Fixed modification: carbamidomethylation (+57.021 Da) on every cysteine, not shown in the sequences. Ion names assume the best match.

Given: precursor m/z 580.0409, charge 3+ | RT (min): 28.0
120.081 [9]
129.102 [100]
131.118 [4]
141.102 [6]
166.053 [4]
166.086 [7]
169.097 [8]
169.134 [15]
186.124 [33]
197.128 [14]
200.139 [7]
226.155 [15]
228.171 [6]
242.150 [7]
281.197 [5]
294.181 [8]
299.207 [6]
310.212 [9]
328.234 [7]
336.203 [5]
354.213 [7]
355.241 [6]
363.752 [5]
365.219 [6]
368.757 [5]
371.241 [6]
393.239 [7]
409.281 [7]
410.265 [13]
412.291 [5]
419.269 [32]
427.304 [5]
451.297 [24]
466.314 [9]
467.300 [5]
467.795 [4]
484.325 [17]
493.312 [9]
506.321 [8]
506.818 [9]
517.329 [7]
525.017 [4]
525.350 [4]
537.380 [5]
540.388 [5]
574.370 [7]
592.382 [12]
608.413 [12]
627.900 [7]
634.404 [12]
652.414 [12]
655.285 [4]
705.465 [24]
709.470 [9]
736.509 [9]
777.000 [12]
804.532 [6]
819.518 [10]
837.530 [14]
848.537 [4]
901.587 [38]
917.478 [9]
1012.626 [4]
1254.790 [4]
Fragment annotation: 166.086 (y1+ +F); 294.181 (y2+ +K); 365.219 (y3+ +A); 493.312 (y4+ +K); 592.382 (y5+ +V); 705.465 (y6+ +I); 804.532 (y7+ +V); 901.587 (y8+ +P); 451.297 (y8++); 1254.790 (y11+ +PKQ); 627.900 (y11++); 777.000 (y14++ +GKL); 186.124 (b2+ +GK); 371.241 (b4+ +GK); 484.325 (b5+ +L); 709.470 (b7+ +PK); 355.241 (b7++); 837.530 (b8+ +Q); 419.269 (b8++); 467.795 (b9++ +P); 517.329 (b10++ +V); 1012.626 (y9-NH3+); 506.818 (y9-NH3++); 169.097 (b2-NH3+); 354.213 (b4-NH3+); 466.314 (b5-H2O+); 467.300 (b5-NH3+); 819.518 (b8-H2O+); 410.265 (b8-H2O++); 574.370 (p-NH3+++); 169.134 (int PV-CO); 197.128 (int PV); 200.139 (int KA); 226.155 (int PK); 228.171 (int VK); 299.207 (int GKL); 310.212 (int PVI); 328.234 (int KAK); 409.281 (int PVIV); 412.291 (int IVKA); 427.304 (int KGKL); 537.380 (int PVIVK); 608.413 (int PVIVKA); 120.081 (imm F)
ID: GKGKLPKQPVIVKAKF - 0.99
Molecular formula: C83H144N22O18
Calculated monoisotopic mass: 1737.1029 Da
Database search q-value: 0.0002
Measured neutral mass: 1737.101 Da
Order taken from the database: G1-K2, G3-K4, P6-K7

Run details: This one is from Homo sapiens. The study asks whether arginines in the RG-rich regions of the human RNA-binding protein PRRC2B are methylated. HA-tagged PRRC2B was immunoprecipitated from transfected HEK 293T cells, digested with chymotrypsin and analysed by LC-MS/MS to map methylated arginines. Sample details: strain: HEK 293T; extract: chymotrypsin digest. The proteins had been digested by chymotrypsin. The fragmentation method was HCD, and the measurements were made on Q Exactive.